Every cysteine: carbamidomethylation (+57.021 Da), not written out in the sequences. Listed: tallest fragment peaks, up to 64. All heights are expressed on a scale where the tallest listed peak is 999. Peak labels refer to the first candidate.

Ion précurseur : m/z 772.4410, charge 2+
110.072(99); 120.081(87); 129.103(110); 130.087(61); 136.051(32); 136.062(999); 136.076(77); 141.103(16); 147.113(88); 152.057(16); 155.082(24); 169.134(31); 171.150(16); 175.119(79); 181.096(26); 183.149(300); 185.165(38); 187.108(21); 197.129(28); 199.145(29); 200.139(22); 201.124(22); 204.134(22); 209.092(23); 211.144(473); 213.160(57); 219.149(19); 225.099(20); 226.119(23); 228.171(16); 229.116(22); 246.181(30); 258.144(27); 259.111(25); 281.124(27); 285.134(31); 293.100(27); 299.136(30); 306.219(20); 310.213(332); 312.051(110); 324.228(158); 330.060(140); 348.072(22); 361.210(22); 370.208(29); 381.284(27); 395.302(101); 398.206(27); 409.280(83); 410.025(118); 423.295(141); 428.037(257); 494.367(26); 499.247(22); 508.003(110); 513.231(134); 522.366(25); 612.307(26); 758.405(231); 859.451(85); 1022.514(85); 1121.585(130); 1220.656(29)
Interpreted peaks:
  147.113 y1 +K
  246.181 y2 +V
  361.210 y3 +D
  758.405 y7
  859.451 y8 +T
  1022.514 y9 +Y
  1121.585 y10 +V
  1220.656 y11 +V
  211.144 b2 +LP
  324.228 b3 +I
  423.295 b4 +V
  522.366 b5 +V
  129.103 y1-H2O
  130.087 y1-NH3
  228.171 y2-H2O
  306.219 b3-H2O
  183.149 a2
  395.302 a4
  494.367 a5
  281.124 internal-PSN-H2O
  299.136 internal-PSN
  310.213 internal-PIV
  398.206 internal-PSNV
  409.280 internal-PIVV
  513.231 internal-PSNVD
  136.076 imm. Y
First choice: LPIVVYTPSNVDVK - 0.99
Precursor mass error: +1.1 ppm
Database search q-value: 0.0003
Observed mass: 1542.867 Da

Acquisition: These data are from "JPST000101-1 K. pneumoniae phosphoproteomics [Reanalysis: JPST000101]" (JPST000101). The specimen is from Klebsiella pneumoniae. Sample conditions: extract: phosphopeptide enrichment. The peptides result from digestion with trypsin. Spectrometer: TripleTOF 5600.